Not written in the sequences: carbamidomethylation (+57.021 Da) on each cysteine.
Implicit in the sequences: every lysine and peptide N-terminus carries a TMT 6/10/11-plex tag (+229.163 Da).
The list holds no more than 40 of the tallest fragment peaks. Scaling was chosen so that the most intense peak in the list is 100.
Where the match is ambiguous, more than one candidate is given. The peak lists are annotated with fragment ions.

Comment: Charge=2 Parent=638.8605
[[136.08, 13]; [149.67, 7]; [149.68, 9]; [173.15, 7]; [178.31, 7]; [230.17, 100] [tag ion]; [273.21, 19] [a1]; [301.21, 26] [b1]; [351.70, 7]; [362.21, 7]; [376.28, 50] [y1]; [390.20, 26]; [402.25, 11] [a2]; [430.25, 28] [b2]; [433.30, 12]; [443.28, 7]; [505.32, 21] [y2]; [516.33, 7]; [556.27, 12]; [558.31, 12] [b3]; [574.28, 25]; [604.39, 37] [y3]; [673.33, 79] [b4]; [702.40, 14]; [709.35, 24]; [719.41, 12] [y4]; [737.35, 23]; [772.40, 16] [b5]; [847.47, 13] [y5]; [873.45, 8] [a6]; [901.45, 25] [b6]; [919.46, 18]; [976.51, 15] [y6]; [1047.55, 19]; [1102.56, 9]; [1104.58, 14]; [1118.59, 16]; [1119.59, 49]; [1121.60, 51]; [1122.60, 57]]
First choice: AEQDVEK
Posterior probability: 0.99
Modifications: only the fixed ones
Chemical formula: C49[13C]8H95N11[15N]2O19
Monoisotopic mass: 1275.7076 Da
Mass error: -0.9 ppm
Explained intensity: 52%
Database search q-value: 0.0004
Order taken from the database: none

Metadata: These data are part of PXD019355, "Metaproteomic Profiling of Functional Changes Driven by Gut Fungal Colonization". Species of origin: Mus musculus. Protease used: trypsin. The fragmentation method was HCD, and the measurements were made on Orbitrap Fusion Lumos.